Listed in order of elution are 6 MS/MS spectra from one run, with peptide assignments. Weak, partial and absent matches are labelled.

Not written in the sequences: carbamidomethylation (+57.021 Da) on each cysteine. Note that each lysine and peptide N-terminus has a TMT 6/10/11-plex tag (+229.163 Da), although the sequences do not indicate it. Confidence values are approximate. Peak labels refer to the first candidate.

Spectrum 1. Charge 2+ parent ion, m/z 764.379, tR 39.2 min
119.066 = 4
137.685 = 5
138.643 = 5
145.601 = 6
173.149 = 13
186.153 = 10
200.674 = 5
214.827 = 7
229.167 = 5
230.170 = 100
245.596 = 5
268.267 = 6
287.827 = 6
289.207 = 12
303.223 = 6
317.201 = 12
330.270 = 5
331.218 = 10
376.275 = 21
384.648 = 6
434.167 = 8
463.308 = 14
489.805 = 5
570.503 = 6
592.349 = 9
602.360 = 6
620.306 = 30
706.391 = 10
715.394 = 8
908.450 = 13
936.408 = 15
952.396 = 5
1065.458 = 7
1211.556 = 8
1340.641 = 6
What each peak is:
376.275: y1 +K
463.308: y2 +S
592.349: y3 +E
706.391: y4 +N
908.450: y6 +SN[+0.9840]
1211.556: y9 +STD
317.201: b1 +S
620.306: b4 +STD
936.408: b7 +SN[+0.9840]N
1065.458: b8 +E
289.207: a1
230.170: whole tag
Interpretation: SSTDSN[+0.9840]NESK, moderate, 80% / SSTDSNN[+0.9840]ESK, very low, 15%

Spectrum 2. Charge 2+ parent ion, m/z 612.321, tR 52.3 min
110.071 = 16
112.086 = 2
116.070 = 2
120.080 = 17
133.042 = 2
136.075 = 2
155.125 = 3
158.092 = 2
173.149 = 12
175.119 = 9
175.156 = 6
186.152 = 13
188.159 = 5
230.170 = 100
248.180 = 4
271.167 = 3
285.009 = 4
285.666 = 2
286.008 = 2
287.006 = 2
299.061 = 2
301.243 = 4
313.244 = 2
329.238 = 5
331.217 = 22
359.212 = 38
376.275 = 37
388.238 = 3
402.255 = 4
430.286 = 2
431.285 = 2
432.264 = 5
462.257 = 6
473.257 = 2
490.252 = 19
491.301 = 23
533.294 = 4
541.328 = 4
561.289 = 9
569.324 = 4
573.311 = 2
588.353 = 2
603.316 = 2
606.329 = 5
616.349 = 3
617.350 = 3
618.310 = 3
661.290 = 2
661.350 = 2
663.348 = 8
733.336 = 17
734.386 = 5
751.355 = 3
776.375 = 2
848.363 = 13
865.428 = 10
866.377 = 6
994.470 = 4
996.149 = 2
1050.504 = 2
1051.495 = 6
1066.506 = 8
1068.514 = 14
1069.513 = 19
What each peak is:
376.275: y1 +K
491.301: y2 +N[+0.9840]
606.329: y3 +D
663.348: y4 +G
734.386: y5 +A
865.428: y6 +M
359.212: b1 +E
490.252: b2 +M
561.289: b3 +A
618.310: b4 +G
733.336: b5 +D
848.363: b6 +N[+0.9840]
331.217: a1
462.257: a2
533.294: a3
603.316: prec-18^2+
230.170: whole tag
Interpretation: EMAGDN[+0.9840]K, very high, 99%

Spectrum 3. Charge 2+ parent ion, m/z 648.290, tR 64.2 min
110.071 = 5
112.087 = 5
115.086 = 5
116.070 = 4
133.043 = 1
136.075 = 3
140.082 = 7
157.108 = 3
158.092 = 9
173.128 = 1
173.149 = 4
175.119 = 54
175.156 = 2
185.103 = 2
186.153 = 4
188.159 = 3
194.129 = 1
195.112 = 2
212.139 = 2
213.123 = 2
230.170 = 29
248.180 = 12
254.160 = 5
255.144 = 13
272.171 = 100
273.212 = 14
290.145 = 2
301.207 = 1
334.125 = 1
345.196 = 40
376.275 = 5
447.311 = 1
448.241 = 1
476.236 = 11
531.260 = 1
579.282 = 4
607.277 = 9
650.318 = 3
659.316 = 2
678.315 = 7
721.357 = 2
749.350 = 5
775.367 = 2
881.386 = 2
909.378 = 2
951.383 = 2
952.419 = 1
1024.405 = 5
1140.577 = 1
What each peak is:
175.119: y1 +R
272.171: y2 +P
951.383: y8
345.196: b1 +N[+0.9840]
476.236: b2 +M
607.277: b3 +M
678.315: b4 +A
749.350: b5 +A
909.378: b6 +C
1024.405: b7 +D
157.108: y1-18
158.092: y1-17
254.160: y2-18
255.144: y2-17
448.241: a2
579.282: a3
650.318: a4
721.357: a5
881.386: a6
334.125: int MMA
112.087: Imm-R-17
133.043: Imm-C(cam)
230.170: whole tag
Interpretation: N[+0.9840]MMAACDPR, very high, 99%

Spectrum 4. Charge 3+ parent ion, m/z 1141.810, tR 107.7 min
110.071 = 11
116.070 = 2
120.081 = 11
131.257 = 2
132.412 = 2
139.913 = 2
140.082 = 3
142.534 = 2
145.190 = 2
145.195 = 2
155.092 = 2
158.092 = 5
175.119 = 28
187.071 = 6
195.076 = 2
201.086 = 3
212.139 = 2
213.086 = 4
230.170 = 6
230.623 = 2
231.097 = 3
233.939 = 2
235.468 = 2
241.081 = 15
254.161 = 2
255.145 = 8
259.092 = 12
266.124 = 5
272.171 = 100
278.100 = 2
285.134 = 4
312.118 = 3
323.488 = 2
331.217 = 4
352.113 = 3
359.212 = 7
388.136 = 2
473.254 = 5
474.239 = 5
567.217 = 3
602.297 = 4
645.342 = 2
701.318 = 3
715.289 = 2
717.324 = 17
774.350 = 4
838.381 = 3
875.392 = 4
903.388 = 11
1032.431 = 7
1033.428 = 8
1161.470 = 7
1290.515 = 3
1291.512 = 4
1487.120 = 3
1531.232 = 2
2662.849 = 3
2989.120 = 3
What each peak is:
175.119: y1 +R
272.171: y2 +P
701.318: y6
838.381: y7 +H
359.212: b1 +E
473.254: b2 +N
602.297: b3 +E
717.324: b4 +N[+0.9840]
774.350: b5 +G
903.388: b6 +E
1032.431: b7 +E
1161.470: b8 +E
1290.515: b9 +E
158.092: y1-17
254.161: y2-18
255.145: y2-17
331.217: a1
875.392: a6
187.071: int GE
201.086: int EA
213.086: int DP
231.097: int EE-28
241.081: int EE-18
259.092: int EE
266.124: int HQ
285.134: int FH
388.136: int EEE
110.071: Imm-H
120.081: Imm-F
230.170: whole tag
1033.428: b7 13C
1291.512: b9 13C
Interpretation: ENEN[+0.9840]GEEEEEEAEFGEEDLFHQQ[+0.9840]GDPR, low, 50% / ENEN[+0.9840]GEEEEEEAEFGEEDLFHQ[+0.9840]QGDPR, low, 45%

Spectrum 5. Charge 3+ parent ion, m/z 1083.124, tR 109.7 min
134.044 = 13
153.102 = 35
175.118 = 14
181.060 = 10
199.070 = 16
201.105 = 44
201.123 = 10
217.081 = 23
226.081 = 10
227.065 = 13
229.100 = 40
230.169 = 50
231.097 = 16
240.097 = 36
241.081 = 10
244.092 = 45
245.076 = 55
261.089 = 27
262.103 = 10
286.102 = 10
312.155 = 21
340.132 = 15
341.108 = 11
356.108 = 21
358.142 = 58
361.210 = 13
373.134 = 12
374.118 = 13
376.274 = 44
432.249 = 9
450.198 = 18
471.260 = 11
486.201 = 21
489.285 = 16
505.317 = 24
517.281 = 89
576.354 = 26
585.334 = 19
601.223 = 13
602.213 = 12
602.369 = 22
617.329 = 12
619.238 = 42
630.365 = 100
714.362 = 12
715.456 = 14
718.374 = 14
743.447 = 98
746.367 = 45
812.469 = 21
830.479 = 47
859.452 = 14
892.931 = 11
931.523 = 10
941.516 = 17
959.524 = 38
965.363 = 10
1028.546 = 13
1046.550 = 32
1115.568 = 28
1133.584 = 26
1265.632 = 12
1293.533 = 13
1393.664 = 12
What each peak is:
134.044: y1 +D
262.103: y2 +Q
619.238: y5 +PME
517.281: b3 +TGE
630.365: b4 +I
743.447: b5 +L
830.479: b6 +S
959.524: b7 +E
1046.550: b8 +S
1133.584: b9 +S
244.092: y2-18
245.076: y2-17
373.134: y3-18
374.118: y3-17
601.223: y5-18
602.213: y5-17
812.469: b6-18
941.516: b7-18
1028.546: b8-18
1115.568: b9-18
489.285: a3
602.369: a4
715.456: a5
931.523: a7
199.070: int SE-18
201.105: int PM-28
201.123: int LS
217.081: int SE
229.100: int PM
231.097: int TE
261.089: int ME
340.132: int EPM-18
358.142: int EPM
486.201: int PMEQ
230.169: whole tag
Interpretation: TGEILSESSM[+15.9949]ENDDEATEVTDEPMEQD as its M+1 isotope, high, 90%

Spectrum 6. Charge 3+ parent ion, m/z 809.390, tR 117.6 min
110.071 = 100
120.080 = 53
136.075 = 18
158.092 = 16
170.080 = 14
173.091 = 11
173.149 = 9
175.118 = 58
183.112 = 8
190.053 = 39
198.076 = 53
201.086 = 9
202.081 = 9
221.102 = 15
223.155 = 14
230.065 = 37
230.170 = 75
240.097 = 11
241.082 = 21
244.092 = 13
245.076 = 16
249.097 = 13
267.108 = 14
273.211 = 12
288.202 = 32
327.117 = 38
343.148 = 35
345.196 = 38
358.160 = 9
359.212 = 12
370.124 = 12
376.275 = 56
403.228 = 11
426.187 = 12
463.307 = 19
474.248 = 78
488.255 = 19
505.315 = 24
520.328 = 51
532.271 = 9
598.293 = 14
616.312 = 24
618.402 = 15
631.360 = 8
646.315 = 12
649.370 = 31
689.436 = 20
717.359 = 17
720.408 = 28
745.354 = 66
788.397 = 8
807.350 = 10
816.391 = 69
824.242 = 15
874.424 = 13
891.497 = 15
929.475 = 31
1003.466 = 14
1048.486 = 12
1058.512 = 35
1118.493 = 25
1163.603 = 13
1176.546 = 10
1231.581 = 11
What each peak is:
175.118: y1 +R
403.228: y3 +ID
532.271: y4 +E
646.315: y5 +N
874.424: y7 +VQ[+0.9840]
1003.466: y8 +E
1118.493: y9 +D
1231.581: y10 +I
359.212: b1 +E
488.255: b2 +Q[+0.9840]
616.312: b3 +Q
745.354: b4 +E
816.391: b5 +A
929.475: b6 +I
1058.512: b7 +E
598.293: b8^2+ +H
158.092: y1-17
717.359: a4
788.397: a5
358.160: int IDE
110.071: Imm-H
230.170: whole tag
Interpretation: EQ[+0.9840]QEAIEHIDEVQ[+0.9840]NEIDR, high, 90% / EQ[+0.9840]QEAIEHIDEVQN[+0.9840]EIDR, very low, 5%

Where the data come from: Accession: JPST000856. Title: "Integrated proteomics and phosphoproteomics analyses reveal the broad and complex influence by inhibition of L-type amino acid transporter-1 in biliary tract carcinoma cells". Sample organism: Homo sapiens. Experimental condition: strain: HuCCT1; material: biliary tract cancer cells; extract: whole proteome. Enzyme used for proteolysis: trypsin. Instrument = Q Exactive.